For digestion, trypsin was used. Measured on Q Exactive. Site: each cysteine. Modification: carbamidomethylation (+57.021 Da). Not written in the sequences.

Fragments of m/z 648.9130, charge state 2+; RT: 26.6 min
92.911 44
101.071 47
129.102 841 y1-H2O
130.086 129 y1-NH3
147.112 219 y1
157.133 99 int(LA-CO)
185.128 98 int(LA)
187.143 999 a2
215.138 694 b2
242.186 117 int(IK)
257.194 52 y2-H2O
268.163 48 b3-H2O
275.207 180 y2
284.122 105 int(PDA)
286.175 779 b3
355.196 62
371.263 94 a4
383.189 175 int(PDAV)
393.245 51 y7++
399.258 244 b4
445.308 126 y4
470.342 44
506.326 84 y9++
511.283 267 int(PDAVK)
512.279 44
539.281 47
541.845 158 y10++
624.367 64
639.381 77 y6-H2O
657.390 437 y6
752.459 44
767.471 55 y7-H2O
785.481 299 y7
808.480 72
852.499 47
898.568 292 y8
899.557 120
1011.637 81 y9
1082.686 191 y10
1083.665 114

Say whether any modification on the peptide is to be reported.
Nope.

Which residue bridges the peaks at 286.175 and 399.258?
The match is leucine or isoleucine (L/I): gap 113.083, residue mass 113.084.

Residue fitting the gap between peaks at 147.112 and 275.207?
The spacing of 128.095 matches lysine (K), whose residue mass is 128.095.

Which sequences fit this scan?
TLAIIKPDAVKK - 0.99

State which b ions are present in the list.
b2, b3 and b4.

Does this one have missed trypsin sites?
Uncut after K11; total 1.

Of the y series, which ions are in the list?
y1, y2, y4, y6, y7, y8, y9 and y10.